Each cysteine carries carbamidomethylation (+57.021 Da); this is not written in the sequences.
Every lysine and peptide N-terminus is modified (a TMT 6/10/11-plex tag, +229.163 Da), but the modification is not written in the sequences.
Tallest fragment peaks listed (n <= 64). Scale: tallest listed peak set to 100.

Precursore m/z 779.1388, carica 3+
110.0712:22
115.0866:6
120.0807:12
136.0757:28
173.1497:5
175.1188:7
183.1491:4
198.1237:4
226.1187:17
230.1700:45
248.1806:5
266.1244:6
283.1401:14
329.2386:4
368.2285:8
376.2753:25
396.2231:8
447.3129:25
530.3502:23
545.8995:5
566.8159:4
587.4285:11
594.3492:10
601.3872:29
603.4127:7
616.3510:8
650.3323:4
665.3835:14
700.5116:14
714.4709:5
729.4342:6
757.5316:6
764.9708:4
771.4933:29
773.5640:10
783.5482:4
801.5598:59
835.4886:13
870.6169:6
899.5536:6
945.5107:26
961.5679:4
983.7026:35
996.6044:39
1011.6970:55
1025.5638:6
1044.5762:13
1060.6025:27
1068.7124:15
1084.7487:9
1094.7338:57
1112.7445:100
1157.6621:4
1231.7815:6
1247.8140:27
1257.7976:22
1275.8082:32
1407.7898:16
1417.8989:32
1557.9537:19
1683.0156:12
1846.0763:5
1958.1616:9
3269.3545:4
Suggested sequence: KLTPITYPQGLAM(+15.99)AK
How sure: 0.99
Modifications: oxidation on M13
Chemical formula: C99[13C]12H186N21[15N]3O27S
Calculated mass: 2334.3954 Da
Precursor error: -0.3 ppm
Bonds covered: 12 of 14
Protein match: Ras-related C3 botulinum toxin substrate 1 (RAC1, P63000)
Precursor neutral mass: 2334.395 Da
Order taken from the database: P4-I5, P8-Q9
Peak annotations: y1 376.2753, y2 447.3129, y3 594.3492, y4 665.3835, y6 835.4886, y8 1060.6025, b1 587.4285, b2 700.5116, b3 801.5598, b5 1011.6970, b6 1112.7445, b7 1275.8082, b10 1557.9537, y3-CH4SO 530.3502, y4-CH4SO 601.3872, y5-CH4SO 714.4709, y6-CH4SO 771.4933, y7-CH4SO 899.5536, y8-CH4SO 996.6044, b3-H2O 783.5482, b6-H2O 1094.7338, b7-H2O 1257.7976, a3 773.5640, a5 983.7026, a6 1084.7487, a7 1247.8140, PQ-CO internal 198.1237, PQ internal 226.1187, PQG internal 283.1401, PQGL internal 396.2231, imm Y 136.0757, intact tag 230.1700

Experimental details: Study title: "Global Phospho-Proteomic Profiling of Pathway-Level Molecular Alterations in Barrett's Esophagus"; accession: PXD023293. Species: Homo sapiens. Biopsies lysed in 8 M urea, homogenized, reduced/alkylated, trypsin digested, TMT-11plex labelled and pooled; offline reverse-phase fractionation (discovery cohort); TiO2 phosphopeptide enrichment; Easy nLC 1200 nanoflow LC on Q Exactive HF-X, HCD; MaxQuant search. Experimental condition: material: esophageal biopsy; multiplexed: Barrett's esophagus, paired adjacent normal and non-Barrett's control biopsies. Proteins were proteolysed with trypsin. Acquisition instrument: Q Exactive HF-X. These are deconvoluted peaks, so an ion of higher charge, the precursor included, can appear at its 1+ m/z.